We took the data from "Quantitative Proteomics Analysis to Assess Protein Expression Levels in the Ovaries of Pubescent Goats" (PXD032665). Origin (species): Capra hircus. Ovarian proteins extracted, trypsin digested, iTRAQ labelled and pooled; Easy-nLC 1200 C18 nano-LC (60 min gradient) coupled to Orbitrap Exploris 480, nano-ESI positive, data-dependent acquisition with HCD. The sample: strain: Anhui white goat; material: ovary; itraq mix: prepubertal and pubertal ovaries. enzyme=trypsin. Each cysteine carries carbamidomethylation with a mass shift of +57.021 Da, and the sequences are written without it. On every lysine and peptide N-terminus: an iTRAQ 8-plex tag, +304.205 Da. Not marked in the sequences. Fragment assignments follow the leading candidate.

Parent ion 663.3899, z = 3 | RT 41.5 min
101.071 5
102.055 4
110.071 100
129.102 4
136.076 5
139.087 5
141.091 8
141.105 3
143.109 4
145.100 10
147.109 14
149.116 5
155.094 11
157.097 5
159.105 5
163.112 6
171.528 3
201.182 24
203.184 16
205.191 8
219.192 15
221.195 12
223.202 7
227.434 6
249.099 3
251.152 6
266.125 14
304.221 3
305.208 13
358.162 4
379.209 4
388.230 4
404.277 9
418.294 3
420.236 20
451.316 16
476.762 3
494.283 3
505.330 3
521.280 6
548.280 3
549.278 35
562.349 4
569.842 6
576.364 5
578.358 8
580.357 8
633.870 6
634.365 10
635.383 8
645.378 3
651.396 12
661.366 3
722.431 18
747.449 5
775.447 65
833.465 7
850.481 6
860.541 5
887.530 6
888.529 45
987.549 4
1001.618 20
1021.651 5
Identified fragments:
451.316	y_1
580.357	y_2
651.396	y_3
722.431	y_4
850.481	y_5
987.549	y_6
494.283	y_6^2+
420.236	b_1
549.278	b_2
775.447	b_4
888.529	b_5
1001.618	b_6
569.842	b_7^2+
633.870	b_8^2+
562.349	y_2-18
833.465	y_5-17
521.280	a_2
634.365	a_3
747.449	a_4
860.541	a_5
266.125	int HQ
379.209	int LHQ
101.071	imm(Q)
102.055	imm(E)
110.071	imm(H)
Interpretation: DEILLLHQAAEK, very strong
Chemical formula: C75[13C]14H150N22[15N]2O26
Mass error: -4.3 ppm
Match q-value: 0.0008
Precursor neutral mass: 1987.148 Da
Residues the ladder does not order: none